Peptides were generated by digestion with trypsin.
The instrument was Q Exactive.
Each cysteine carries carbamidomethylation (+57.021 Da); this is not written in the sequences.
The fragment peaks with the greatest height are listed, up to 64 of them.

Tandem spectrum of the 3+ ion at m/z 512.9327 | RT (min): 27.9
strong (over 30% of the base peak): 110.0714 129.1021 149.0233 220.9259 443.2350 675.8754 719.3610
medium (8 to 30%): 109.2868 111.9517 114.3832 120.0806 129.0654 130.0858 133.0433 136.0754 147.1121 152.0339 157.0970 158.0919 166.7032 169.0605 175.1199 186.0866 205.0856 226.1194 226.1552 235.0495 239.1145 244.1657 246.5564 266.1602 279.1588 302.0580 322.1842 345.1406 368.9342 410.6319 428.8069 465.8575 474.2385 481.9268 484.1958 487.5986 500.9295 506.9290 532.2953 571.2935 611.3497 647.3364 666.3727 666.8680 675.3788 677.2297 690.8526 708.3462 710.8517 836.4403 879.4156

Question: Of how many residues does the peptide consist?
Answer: Residue count: 15.

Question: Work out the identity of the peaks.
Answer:
m/z 175.1199: y1
m/z 443.2350: y5
m/z 571.2935: y6
m/z 708.3462: y7
m/z 836.4403: y8
m/z 532.2953: y10^2+
m/z 647.3364: y12^2+
m/z 690.8526: y13^2+
m/z 719.3610: y14^2+
m/z 157.0970: b2
m/z 158.0919: y1-NH3
m/z 710.8517: y14-NH3^2+
m/z 226.1194: b3-H2O
m/z 129.1021: a2
m/z 506.9290: p-H2O^3+
m/z 345.1406: TEN internal
m/z 110.0714: Imm-H

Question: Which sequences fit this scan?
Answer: VGSTENIKHQPGGGR - secure

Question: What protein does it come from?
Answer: Microtubule-associated protein 4 (MAP4, P27816, Homo sapiens), residues 939 to 953 (shared; other genes: 1).

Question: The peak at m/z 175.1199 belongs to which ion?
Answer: The identity of the m/z 175.1199 peak is y1: the last residue (R), charge 1+.

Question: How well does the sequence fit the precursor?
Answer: Calculation gives m/z 512.9341, hence an error of -2.7 ppm.

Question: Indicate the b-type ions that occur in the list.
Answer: b2.